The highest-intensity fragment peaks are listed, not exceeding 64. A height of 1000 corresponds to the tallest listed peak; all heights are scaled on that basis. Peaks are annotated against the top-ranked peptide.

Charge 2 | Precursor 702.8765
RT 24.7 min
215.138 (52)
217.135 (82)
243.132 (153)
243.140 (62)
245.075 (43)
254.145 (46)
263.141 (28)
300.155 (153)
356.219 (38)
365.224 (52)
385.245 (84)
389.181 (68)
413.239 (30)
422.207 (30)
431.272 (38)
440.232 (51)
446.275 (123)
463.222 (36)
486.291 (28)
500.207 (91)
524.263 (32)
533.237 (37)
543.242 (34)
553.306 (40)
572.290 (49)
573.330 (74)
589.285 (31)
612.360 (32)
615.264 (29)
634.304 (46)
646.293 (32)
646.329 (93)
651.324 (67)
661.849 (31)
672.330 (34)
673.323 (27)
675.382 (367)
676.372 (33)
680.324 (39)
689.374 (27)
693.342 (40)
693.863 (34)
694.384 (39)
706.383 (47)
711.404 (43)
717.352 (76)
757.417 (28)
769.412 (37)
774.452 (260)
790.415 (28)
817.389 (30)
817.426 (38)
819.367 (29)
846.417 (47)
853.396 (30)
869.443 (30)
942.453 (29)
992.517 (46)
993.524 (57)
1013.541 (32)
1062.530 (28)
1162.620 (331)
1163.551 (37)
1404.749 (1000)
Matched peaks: 215.138 a(2), 243.132 b(2), 300.155 b(3), 385.245 a(4), 389.181 int. GLW[Dioxidation], 413.239 b(4), 446.275 y(3), 553.306 y(8)(2+), 646.329 y(10)(2+), 675.382 y(5), 693.863 prec-H2O(2+), 757.417 y(6)-NH3, 774.452 y(6), 942.453 b(8)-NH3, 992.517 y(7), 993.524 y(7) 13C, 1162.620 y(9), 1404.749 prec
Putative peptide: LEGLW[Dioxidation]VTQWLK (0.90)
Modifications: dioxidation on W5
Elemental formula: C67H101N15O18
Precursor mass error: -4.6 ppm
Matched intensity: 61%
Organism: Akkermansia muciniphila
Precursor neutral mass: 1403.738 Da

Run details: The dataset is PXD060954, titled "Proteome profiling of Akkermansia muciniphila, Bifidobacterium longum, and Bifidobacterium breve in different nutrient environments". The sample originates from Akkermansia muciniphila ATCC BAA-835. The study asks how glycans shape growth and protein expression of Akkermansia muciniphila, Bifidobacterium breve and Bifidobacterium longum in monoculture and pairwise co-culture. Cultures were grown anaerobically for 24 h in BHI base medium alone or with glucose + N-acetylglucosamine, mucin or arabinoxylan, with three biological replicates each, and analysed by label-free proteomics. Sample conditions: strain: ATCC BAA-835; treatment: monoculture; medium: BHI base medium; material: cell pellet; time: 24 h. Proteolysis: trypsin. For these measurements the instrument was timsTOF Pro.